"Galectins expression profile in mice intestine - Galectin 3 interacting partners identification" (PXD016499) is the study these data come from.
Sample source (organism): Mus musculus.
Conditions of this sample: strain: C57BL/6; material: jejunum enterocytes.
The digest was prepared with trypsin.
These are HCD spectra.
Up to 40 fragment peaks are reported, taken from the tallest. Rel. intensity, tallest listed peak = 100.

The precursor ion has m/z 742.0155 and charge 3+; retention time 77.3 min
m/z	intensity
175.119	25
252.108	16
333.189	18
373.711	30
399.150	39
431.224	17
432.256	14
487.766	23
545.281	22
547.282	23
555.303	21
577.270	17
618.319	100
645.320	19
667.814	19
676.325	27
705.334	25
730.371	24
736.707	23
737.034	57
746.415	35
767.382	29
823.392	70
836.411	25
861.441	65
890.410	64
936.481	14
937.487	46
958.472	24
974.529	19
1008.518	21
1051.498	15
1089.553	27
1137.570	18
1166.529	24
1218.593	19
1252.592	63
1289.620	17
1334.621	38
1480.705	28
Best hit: [+57.0215]-GHPDLQGQPADDIFESIGDR
Probability: 0.55
Alternatives: GH[+57.0215]PDLQGQPADDIFESIGDR (0.15); something unlisted (0.30)
Same sequence; the site is what is uncertain.
Neutral mass: 2223.025 Da
Annotation (top candidate): y1 at 175.119 | b2 at 252.108 | internal PADD at 399.150 | y5 at 547.282 | b5 at 577.270 | y12++ at 667.814 | y6 at 676.325 | b6 at 705.334 | y7 at 823.392 | b8 at 890.410 | y8 at 936.481 | y9 at 1051.498 | y10 at 1166.529 | y12 at 1334.621